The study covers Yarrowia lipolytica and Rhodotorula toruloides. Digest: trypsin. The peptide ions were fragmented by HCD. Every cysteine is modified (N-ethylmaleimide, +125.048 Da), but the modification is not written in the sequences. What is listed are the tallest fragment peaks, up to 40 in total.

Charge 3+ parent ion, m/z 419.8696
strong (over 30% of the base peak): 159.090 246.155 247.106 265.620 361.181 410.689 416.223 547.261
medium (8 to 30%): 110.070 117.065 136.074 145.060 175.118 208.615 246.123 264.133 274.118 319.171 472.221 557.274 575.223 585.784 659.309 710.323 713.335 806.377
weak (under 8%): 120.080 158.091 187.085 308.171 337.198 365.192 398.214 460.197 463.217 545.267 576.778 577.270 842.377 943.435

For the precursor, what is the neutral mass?
Multiplying (m/z − 1.00728) by 3 gives a neutral mass of 1256.587 Da.

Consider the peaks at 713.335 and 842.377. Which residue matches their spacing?
That is a gap of 129.042, so it matches glutamate (E) (residue mass 129.043).

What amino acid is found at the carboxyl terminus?
R (arginine).

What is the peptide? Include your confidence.
SGGIHFNEPSGR
Posterior probability: 0.99

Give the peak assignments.
175.118 is y(1), 319.171 is y(3), 416.223 is y(4), 208.615 is y(4)²⁺, 545.267 is y(5), 659.309 is y(6), 806.377 is y(7), 943.435 is y(8), 472.221 is y(8)²⁺, 557.274 is y(10)²⁺, 585.784 is y(11)²⁺, 145.060 is b(2), 713.335 is b(7), 842.377 is b(8), 158.091 is y(1)-NH3, 398.214 is y(4)-H2O, 264.133 is y(5)-H2O²⁺, 463.217 is y(8)-H2O²⁺, 576.778 is y(11)-H2O²⁺, 577.270 is y(11)-NH3²⁺, 117.065 is a(2), 308.171 is int. GIH, 365.192 is int. GGIH, 110.070 is immonium H, 120.080 is immonium F

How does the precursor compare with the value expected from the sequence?
Using the theoretical m/z of 419.8705, one obtains an error of -2.2 ppm.

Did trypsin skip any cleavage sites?
No site was missed.

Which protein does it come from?
NADH dehydrogenase [ubiquinone] 1 beta subcomplex subunit 11, mitochondrial (RHTO0S_04e09780g, A0A061AWL8, Rhodotorula toruloides), residues 31 to 42; it is shared, with other genes numbering 1.